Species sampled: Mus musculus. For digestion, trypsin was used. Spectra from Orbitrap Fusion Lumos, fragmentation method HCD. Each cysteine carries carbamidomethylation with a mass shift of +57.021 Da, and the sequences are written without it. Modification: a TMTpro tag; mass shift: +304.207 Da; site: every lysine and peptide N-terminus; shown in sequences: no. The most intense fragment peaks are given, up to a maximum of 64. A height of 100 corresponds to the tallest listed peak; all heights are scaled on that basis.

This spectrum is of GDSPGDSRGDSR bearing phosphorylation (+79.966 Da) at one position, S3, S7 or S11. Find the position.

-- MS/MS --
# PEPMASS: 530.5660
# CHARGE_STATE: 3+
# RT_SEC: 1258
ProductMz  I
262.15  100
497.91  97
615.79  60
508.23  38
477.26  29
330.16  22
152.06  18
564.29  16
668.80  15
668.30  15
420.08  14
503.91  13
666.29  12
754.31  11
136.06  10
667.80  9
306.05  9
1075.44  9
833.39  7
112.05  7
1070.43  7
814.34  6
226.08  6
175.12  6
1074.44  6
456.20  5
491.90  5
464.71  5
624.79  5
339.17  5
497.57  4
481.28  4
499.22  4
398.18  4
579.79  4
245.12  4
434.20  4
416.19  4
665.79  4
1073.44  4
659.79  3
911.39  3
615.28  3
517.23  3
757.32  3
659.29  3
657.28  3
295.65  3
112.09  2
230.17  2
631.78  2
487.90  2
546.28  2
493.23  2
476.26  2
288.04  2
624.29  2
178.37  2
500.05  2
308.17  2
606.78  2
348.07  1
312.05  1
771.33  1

Answer: S7 (GDSPGDS(ph)RGDSR). On the basis of b3 at 564.29 and b6 at 833.39, the site that fits is S7, not S3. Take y2 at 262.15, y5^2+ at 295.65 and y4 at 434.20: this evidence fits S7 and not S11.

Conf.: 0.99
Ion assignments: 112.09: immonium R-NH3, 175.12: y1, 245.12: y2-NH3, 262.15: y2, 295.65: y5^2+, 330.16: y6-H3PO4^2+, 416.19: y4-H2O, 434.20: y4, 464.71: y9-H3PO4^2+, 477.26: b2, 497.91: precursor-H3PO4^3+, 508.23: y10-H3PO4^2+, 546.28: b3-H2O, 564.29: b3, 615.79: b10-H3PO4^2+, 833.39: b6